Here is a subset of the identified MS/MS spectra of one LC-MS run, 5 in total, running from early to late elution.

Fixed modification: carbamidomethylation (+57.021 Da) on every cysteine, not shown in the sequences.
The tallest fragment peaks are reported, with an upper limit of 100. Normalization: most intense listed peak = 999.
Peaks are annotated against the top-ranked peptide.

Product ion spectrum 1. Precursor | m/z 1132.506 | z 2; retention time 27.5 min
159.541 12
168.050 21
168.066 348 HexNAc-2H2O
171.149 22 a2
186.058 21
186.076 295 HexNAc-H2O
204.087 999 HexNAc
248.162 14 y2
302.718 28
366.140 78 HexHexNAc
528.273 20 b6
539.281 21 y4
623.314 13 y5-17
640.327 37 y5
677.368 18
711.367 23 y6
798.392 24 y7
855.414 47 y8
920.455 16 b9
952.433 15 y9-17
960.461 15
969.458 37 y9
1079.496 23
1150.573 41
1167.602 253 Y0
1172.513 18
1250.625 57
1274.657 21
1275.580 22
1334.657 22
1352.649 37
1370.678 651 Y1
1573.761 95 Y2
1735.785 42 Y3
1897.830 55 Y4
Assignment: VVN[Glycan:HexNAc3Hex3]GSATQYTK selected as M+1
Conf.: highly likely, 90%
Modifications: an N-glycan of composition HexNAc3Hex3 on N3

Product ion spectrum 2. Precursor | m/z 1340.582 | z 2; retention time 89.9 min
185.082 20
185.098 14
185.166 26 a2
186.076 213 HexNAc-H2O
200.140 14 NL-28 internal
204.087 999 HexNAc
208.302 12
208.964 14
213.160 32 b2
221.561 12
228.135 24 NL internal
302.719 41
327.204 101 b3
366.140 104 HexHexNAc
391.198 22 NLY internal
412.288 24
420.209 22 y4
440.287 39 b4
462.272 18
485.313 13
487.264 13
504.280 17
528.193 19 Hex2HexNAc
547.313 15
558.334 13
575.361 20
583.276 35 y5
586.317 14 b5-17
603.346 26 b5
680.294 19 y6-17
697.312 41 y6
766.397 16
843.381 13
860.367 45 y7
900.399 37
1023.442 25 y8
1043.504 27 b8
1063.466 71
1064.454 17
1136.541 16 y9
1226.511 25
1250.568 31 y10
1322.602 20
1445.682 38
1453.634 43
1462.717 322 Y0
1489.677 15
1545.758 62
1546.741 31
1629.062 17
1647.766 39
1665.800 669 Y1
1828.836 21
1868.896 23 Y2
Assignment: IVNLYYN[Glycan:HexNAc2Hex5]YTGDK selected as M+1
Conf.: highly likely, 90%
Modifications: an N-glycan of composition HexNAc2Hex5 on N7

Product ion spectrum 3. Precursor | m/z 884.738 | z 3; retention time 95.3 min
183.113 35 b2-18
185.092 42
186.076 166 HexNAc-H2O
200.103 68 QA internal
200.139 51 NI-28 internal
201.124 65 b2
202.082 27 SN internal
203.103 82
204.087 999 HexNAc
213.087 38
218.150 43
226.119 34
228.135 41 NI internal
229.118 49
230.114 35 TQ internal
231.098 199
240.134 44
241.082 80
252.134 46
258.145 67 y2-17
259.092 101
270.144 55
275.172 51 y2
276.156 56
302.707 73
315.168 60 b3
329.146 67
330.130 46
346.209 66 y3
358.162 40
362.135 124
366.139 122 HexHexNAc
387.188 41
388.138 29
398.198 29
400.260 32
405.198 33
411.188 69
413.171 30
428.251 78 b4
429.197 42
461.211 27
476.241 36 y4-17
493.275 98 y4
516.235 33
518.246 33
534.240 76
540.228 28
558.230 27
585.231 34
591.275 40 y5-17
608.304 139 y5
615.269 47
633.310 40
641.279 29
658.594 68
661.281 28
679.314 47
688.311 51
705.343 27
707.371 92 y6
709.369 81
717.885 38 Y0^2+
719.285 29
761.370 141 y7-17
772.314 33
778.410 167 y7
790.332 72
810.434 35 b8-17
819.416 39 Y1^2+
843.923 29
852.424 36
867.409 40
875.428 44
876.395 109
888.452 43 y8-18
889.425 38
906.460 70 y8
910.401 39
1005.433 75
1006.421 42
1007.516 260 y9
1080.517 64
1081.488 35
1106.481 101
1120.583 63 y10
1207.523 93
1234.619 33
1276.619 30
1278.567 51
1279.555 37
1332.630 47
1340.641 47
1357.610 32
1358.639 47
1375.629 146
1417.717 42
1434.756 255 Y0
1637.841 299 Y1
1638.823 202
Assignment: ISN[Glycan:HexNAc2Hex5]ITQAVDFAQK selected as M+1
Conf.: highly likely, 90%
Modifications: an N-glycan of composition HexNAc2Hex5 on N3

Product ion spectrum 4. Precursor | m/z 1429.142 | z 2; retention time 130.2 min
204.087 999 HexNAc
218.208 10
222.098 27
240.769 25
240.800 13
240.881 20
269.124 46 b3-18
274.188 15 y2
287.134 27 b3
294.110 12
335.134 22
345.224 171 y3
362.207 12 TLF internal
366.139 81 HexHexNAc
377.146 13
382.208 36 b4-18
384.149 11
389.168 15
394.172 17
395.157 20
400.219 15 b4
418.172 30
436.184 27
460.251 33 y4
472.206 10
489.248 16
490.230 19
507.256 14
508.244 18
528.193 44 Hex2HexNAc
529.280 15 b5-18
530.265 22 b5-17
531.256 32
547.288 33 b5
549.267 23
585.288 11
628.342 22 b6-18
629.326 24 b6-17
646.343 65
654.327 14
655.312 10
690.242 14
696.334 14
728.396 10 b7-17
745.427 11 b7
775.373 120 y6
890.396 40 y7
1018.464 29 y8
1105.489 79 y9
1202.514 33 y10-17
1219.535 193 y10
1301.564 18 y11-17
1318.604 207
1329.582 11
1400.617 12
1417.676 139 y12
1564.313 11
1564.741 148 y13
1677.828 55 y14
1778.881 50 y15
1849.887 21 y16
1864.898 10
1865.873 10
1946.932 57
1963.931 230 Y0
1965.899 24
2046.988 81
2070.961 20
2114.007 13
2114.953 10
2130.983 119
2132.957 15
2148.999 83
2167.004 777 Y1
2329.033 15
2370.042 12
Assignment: N[Glycan:HexNAc2Hex3]ATLFVVNSQDEWDAVR selected as M+1
Conf.: highly likely, 90%
Modifications: an N-glycan of composition HexNAc2Hex3 on N1

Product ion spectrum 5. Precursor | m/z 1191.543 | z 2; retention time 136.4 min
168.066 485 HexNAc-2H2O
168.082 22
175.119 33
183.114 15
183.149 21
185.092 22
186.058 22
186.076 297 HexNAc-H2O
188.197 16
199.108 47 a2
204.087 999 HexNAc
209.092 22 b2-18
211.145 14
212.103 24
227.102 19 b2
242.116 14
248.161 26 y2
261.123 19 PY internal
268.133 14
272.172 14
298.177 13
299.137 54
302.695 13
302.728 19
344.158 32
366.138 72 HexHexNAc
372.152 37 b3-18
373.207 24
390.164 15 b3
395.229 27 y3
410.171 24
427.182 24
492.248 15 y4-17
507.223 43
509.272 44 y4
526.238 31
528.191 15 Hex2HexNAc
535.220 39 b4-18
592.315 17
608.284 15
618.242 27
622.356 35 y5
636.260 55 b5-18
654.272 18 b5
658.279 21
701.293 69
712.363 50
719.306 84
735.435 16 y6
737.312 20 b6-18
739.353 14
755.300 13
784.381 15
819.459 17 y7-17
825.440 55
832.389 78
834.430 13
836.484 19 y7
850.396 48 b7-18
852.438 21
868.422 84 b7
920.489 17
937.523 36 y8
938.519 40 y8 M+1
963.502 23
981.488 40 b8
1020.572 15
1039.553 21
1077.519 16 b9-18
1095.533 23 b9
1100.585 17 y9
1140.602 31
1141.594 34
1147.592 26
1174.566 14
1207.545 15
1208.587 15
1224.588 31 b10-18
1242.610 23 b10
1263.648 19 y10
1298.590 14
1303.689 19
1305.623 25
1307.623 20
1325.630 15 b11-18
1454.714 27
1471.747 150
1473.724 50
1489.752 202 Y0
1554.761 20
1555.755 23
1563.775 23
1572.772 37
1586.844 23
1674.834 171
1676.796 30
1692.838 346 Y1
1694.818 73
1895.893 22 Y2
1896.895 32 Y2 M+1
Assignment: EPYYTTLLN[Glycan:HexNAc2Hex3]FTK
Conf.: highly likely, 90%
Modifications: an N-glycan of composition HexNAc2Hex3 on N9

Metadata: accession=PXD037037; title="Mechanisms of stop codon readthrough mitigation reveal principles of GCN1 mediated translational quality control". Species in the dataset: Caenorhabditis elegans and Homo sapiens. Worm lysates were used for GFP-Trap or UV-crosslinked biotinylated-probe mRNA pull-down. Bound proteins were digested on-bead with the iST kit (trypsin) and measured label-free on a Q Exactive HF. Proteins were cut into peptides with trypsin. Instrument = Q Exactive HF; fragmentation = HCD.